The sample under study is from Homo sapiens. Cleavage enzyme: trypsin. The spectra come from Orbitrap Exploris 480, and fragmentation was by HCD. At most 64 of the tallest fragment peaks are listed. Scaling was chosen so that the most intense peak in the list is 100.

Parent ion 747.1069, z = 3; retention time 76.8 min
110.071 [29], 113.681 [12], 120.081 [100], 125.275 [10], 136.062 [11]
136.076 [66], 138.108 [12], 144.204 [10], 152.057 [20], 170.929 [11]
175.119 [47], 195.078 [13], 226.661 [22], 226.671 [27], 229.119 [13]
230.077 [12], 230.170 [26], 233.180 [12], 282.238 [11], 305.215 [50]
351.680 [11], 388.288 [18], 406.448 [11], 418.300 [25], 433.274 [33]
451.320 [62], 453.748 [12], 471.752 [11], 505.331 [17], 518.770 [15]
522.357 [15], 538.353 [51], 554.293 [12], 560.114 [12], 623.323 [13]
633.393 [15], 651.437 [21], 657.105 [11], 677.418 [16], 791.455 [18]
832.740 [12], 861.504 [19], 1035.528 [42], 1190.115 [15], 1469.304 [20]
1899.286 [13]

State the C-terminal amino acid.
Lysine (K).

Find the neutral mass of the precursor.
2238.299 Da, where the mass equals 3 times (m/z − 1.00728).

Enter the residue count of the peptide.
Its length is 15 residues.

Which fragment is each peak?
451.320 y1+ +K(tmtpro), 538.353 y2+ +S, 651.437 y3+ +L, 418.300 b1+ +(tmtpro)-L, 505.331 b2+ +S, 677.418 b4+ +TA, 791.455 b5+ +N, 1035.528 b7+ +DE, 305.215 whole tag

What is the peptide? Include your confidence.
(tmtpro)-LSTANDEIVEVLLSK(tmtpro), 99%

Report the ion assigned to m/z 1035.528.
The peak at m/z 1035.528 is b7+: the first 7 residues (LSTANDE), charge 1+.

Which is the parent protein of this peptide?
Regulator of MON1-CCZ1 complex (RMC1, Q96DM3), residues 558 to 572.

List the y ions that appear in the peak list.
y1, y2 and y3.

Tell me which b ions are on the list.
b1, b2, b4, b5 and b7.